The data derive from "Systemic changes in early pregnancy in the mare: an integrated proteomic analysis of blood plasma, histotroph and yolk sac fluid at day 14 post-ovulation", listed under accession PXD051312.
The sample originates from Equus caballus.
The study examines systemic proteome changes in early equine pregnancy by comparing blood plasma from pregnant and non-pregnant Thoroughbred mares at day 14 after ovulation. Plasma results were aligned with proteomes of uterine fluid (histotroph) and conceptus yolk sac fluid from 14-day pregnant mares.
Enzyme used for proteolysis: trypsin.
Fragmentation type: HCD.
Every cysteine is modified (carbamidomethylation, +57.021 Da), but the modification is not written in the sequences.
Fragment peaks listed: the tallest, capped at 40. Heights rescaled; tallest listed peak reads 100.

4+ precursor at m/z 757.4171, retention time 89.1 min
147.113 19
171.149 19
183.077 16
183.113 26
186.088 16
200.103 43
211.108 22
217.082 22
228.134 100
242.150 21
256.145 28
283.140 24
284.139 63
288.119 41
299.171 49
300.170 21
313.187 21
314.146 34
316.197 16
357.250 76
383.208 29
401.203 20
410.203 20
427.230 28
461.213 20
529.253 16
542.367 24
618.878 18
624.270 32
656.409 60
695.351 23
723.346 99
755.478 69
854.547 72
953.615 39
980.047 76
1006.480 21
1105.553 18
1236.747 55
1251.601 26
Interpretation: INAQLTDALQPPHEYVPWVVVNGKPLK - 0.90
Modified residues: none
Error: +0.1 ppm
Explained intensity: 82%
Backbone bonds with an ion: 12 of 26
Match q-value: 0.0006
Protein: Gamma-interferon-inducible lysosomal thiol reductase (IFI30, F7BN14)
Taxon: Equus caballus
Neutral mass: 3025.639 Da
Assigned peaks: 228.13 (b2); 723.35 (int PPHEYV); 980.05 (y17^2+); 357.25 (y3); 854.55 (y8); 755.48 (y7); 284.14 (int PW); 656.41 (y6); 1236.75 (y11); 299.17 (b3); 200.10 (int AQ); 288.12 (int TDA); 953.62 (y9); 314.15 (int NAQ); 383.21 (int VPW); 256.15 (int PW-CO); 427.23 (b4); 542.37 (y5); 211.11 (b2-NH3); 217.08 (int TD); 242.15 (int QL); 313.19 (int AQL); 461.21 (int PPHE); 401.20 (int LTDA); 410.20 (b4-NH3); 147.11 (y1); 618.88 (y11^2+); 186.09 (int NA)